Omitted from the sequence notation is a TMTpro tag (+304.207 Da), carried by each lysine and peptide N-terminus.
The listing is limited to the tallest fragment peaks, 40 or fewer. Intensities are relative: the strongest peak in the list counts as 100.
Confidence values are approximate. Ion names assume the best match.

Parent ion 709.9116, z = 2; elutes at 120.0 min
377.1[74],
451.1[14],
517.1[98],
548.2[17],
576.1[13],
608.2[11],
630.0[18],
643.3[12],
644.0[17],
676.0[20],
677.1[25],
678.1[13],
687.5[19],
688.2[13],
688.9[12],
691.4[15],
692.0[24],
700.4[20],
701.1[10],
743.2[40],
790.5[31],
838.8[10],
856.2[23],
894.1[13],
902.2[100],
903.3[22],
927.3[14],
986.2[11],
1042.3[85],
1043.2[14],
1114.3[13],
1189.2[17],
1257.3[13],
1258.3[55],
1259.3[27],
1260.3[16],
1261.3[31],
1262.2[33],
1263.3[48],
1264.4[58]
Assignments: 377.1 = y(3) +TTR, 676.0 = y(6) +IAD, 902.2 = y(8) +LI, 517.1 = b(2) +PD, 630.0 = b(3) +L, 743.2 = b(4) +I, 856.2 = b(5) +I, 927.3 = b(6) +A, 1042.3 = b(7) +D, 903.3 = y(8) iso1, 1043.2 = b(7) iso1
Hits:
  PDLIIADTTR (0.98)
PTMs: only the fixed ones
Formula: C56[13C]7H108N14[15N]2O20
Calculated monoisotopic mass: 1417.8101 Da
Error: -1.0 ppm
Explained intensity: 45%
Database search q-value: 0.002
Order not fixed by the main ion series: P1-D2, T8-R10

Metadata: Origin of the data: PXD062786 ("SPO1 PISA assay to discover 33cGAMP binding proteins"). The material is from Bacillus phage SPO1. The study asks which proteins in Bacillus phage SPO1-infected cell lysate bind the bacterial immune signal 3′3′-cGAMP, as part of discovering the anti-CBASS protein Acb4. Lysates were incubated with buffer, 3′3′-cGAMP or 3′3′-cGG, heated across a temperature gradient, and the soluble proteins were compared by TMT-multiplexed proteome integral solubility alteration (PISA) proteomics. Experimental condition: material: phage-infected cell lysate; extract: soluble protein after heat treatment (PISA); multiplexed conditions: buffer control, 3′3′-cGAMP 200 µM, 3′3′-cGG 200 µM; heat gradient 48–58 °C. The protein sample was treated with trypsin for digestion. Data were collected with CID fragmentation on Orbitrap Eclipse. Fragment tolerance: 0.5 m/z.